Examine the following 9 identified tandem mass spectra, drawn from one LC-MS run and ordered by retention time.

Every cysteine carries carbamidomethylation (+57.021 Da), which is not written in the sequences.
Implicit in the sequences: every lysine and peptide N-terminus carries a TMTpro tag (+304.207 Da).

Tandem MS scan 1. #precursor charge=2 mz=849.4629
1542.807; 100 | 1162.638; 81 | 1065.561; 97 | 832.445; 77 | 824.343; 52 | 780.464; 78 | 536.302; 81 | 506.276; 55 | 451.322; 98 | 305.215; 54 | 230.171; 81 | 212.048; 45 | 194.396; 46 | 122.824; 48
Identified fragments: 451.32 (y1 +K); 780.46 (y4 +SNQ); 1065.56 (y7 +PGM); 1162.64 (y8 +P); 536.30 (b3 +SSG); 305.22 (whole tag)
Top candidate: SSGPPGMSNQK (fairly high)

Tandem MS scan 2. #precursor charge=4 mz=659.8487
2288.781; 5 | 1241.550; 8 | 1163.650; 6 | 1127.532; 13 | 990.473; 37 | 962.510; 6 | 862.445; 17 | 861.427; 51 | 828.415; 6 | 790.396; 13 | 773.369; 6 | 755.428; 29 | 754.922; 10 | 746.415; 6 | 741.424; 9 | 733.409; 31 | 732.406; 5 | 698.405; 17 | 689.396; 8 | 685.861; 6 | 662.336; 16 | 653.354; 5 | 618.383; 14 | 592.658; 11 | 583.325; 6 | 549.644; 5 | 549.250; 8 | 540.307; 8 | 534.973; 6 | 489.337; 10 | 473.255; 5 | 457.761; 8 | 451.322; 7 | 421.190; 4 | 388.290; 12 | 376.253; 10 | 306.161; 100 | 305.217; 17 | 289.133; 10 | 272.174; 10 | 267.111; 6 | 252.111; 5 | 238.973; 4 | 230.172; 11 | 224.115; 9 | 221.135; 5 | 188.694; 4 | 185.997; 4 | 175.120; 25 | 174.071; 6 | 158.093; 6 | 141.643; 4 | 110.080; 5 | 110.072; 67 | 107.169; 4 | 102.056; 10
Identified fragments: 175.12 (y1 +R); 306.16 (y2 +M); 421.19 (y3 +D); 549.25 (y4 +Q); 662.34 (y5 +I); 790.40 (y6 +Q); 861.43 (y7 +A); 990.47 (y8 +E); 1127.53 (y9 +H); 376.25 (b1 +A); 489.34 (b2 +L); 618.38 (b3 +E); 733.41 (b4 +D); 862.45 (b5 +E); 698.41 (b7^2+ +TK); 755.43 (b8^2+ +N); 549.64 (b9^3+ +H); 592.66 (b10^3+ +E); 158.09 (y1-17); 289.13 (y2-17); 773.37 (y6-17); 689.40 (b7-18^2+); 746.42 (b8-18^2+); 224.12 (int(NH-28)); 252.11 (int(NH)); 267.11 (int(HE)); 102.06 (immonium E); 110.07 (immonium H); 305.22 (whole tag)
Top candidate: ALEDETKNHEAQIQDMR (high)

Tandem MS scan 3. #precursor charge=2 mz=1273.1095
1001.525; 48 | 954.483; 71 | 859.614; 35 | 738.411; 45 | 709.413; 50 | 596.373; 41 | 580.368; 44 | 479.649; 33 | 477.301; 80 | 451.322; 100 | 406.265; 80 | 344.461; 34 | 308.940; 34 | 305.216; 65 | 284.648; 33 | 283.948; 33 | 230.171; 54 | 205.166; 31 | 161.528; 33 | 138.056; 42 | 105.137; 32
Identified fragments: 451.32 (y1 +K); 580.37 (y2 +E); 709.41 (y3 +E); 1001.53 (y5 +YE); 406.27 (b1 +T); 477.30 (b2 +A); 738.41 (b4 +FN); 954.48 (b6 +TD); 596.37 (a3); 305.22 (whole tag)
Top candidate: TAFNTDQGSACSYEEEK (high)

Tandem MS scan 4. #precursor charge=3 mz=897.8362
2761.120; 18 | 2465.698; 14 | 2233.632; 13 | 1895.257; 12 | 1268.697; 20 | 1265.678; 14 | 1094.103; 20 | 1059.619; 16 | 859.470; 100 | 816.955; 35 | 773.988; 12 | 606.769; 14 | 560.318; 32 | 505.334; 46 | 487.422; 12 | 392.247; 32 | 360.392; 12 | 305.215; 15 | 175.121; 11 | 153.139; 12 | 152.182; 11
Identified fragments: 175.12 (y1 +R); 560.32 (y5); 859.47 (y8 +GLE); 816.96 (y12^2+); 1094.10 (y18^2+); 392.25 (b1 +S); 505.33 (b2 +L); 1059.62 (b8); 305.22 (whole tag)
Top candidate: SLPVATGEPKEDGLEGQISR (fairly high)

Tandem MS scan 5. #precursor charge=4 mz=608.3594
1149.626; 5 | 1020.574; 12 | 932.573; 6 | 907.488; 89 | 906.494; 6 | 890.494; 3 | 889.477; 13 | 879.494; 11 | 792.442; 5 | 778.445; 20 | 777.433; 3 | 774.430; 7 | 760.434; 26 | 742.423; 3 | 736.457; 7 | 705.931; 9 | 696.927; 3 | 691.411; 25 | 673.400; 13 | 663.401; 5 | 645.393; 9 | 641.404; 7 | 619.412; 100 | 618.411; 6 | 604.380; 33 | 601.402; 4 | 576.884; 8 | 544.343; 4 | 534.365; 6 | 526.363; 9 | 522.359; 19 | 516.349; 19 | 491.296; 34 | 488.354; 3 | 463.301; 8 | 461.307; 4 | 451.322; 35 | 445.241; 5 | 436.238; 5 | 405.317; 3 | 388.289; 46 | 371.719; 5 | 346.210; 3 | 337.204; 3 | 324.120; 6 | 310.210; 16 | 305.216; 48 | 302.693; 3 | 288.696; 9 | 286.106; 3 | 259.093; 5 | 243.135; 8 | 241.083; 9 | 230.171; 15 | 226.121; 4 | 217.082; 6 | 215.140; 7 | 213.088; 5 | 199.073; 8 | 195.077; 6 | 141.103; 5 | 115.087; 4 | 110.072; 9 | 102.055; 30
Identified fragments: 451.32 (y1 +K); 522.36 (y2 +A); 619.41 (y3 +P); 310.21 (y3^2+); 526.36 (y4^2+ +K); 576.88 (y5^2+ +T); 641.40 (y6^2+ +E); 705.93 (y7^2+ +E); 491.30 (b1 +W); 604.38 (b2 +L); 691.41 (b3 +S); 778.45 (b4 +S); 907.49 (b5 +E); 1020.57 (b6 +I); 1149.63 (b7 +E); 601.40 (y3-18); 696.93 (y7-18^2+); 673.40 (b3-18); 760.43 (b4-18); 889.48 (b5-18); 463.30 (a1); 879.49 (a5); 199.07 (int(SE-18)); 215.14 (int(EI-28)); 217.08 (int(SE)); 241.08 (int(EE-18)); 243.14 (int(EI)); 259.09 (int(EE)); 645.39 (int(ETK-18)); 663.40 (int(ETK)); 792.44 (int(EETK)); 102.06 (immonium E); 305.22 (whole tag)
Top candidate: WLSSEIEETKPAK (high)

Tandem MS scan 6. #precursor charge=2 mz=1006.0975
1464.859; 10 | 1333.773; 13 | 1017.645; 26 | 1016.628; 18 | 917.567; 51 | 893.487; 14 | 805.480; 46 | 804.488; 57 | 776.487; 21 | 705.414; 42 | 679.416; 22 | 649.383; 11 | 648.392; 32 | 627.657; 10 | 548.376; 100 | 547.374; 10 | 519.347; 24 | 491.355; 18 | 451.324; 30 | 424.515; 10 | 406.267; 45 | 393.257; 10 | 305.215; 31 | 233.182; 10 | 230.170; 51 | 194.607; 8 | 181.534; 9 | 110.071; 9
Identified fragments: 451.32 (y1 +K); 548.38 (y2 +P); 679.42 (y3 +M); 406.27 (b1 +T); 519.35 (b2 +I); 648.39 (b3 +E); 705.41 (b4 +G); 804.49 (b5 +V); 917.57 (b6 +I); 1016.63 (b7 +V); 491.36 (a2); 776.49 (a5); 305.22 (whole tag)
Top candidate: TIEGVIVTSQMPK (high)

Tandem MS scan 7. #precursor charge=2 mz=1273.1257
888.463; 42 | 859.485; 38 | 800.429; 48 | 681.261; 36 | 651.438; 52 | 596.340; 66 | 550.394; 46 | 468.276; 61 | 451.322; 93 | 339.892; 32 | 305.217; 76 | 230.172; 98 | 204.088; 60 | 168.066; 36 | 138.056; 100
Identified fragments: 451.32 (y1 +K); 550.39 (y2 +V); 651.44 (y3 +T); 468.28 (b1 +Y); 596.34 (b2 +Q); 800.43 (b4 +FG); 305.22 (whole tag)
Top candidate: YQFGSPEWDDYSDTVK (fairly high)

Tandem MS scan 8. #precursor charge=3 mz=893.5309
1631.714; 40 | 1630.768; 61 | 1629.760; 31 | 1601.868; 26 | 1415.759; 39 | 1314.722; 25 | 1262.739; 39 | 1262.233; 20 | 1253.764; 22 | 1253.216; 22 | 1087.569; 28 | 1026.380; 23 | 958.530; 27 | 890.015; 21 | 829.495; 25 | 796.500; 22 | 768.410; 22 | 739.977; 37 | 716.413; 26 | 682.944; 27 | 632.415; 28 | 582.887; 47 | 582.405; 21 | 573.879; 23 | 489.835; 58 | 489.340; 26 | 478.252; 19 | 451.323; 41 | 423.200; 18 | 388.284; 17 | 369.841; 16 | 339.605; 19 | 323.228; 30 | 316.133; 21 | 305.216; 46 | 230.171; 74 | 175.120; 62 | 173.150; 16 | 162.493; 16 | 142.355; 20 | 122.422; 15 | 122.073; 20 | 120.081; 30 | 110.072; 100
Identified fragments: 175.12 (y1 +R); 716.41 (y6); 829.50 (y7 +L); 958.53 (y8 +E); 1087.57 (y9 +E); 1314.72 (y11 +NL); 1415.76 (y12 +T); 1601.87 (y14 +SV); 489.84 (b3^2+ +KIQ); 582.89 (b5^2+ +VS); 632.42 (b6^2+ +V); 682.94 (b7^2+ +T); 739.98 (b8^2+ +N); 796.50 (b9^2+ +L); 573.88 (b5-18^2+); 305.22 (whole tag)
Top candidate: KIQVSVTNLEELNVIQSR (high)

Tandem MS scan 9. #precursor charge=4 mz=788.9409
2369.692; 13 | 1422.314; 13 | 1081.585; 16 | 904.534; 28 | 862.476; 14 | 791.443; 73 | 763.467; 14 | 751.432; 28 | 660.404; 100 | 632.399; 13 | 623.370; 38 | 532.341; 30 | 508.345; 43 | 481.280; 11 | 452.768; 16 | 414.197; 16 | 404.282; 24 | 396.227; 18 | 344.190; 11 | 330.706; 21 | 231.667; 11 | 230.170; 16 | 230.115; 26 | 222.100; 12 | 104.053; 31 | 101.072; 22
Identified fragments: 508.35 (y2 +GK); 623.37 (y3 +D); 751.43 (y4 +Q); 1081.59 (y7 +TTQ); 404.28 (b1 +V); 532.34 (b2 +Q); 660.40 (b3 +Q); 791.44 (b4 +M); 904.53 (b5 +I); 632.40 (a3); 230.12 (int(TQ)); 414.20 (int(GQID)); 101.07 (immonium Q); 104.05 (immonium M)
Top candidate: VQQMIGQIDGLITQLETTQQDGK (fairly high)

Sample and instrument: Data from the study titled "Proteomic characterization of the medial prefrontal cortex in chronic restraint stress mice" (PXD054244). organism=Mus musculus. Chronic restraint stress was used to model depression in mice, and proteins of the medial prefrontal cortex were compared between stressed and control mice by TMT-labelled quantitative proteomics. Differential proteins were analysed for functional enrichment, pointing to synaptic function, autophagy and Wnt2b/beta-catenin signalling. Digestion protease: trypsin. The mass spectrometer was Orbitrap Fusion Lumos.